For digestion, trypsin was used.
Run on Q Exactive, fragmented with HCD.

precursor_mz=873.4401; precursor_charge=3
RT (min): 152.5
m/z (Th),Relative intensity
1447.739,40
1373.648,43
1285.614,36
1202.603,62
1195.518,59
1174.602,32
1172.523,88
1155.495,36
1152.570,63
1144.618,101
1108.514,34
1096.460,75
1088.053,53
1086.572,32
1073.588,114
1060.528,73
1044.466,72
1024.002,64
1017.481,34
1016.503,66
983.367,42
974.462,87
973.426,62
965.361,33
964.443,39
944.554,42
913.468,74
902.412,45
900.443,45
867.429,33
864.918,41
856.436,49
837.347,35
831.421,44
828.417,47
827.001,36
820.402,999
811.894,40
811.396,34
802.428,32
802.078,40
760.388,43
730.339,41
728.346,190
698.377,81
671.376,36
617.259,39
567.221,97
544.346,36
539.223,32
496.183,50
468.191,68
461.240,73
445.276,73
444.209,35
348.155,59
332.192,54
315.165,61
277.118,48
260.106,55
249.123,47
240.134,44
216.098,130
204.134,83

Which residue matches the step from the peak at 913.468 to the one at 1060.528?
They sit 147.060 apart, and that matches phenylalanine (F) (residue mass 147.068).

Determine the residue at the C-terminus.
Arginine (R)

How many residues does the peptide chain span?
23 residues.

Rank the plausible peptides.
SQVEKVDNPATFELFGKPGHFDR
Estimated confidence: 99%

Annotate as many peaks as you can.
728.346 -> y6; 856.436 -> y7; 913.468 -> y8; 1060.528 -> y9; 811.396 -> y14 2+; 974.462 -> y17 2+; 1024.002 -> y18 2+; 1088.053 -> y19 2+; 1152.570 -> y20 2+; 216.098 -> b2; 315.165 -> b3; 444.209 -> b4; 671.376 -> b6; 900.443 -> b8; 1285.614 -> y11-NH3; 867.429 -> precursor-H2O 3+; 811.894 -> y14 2+ 13C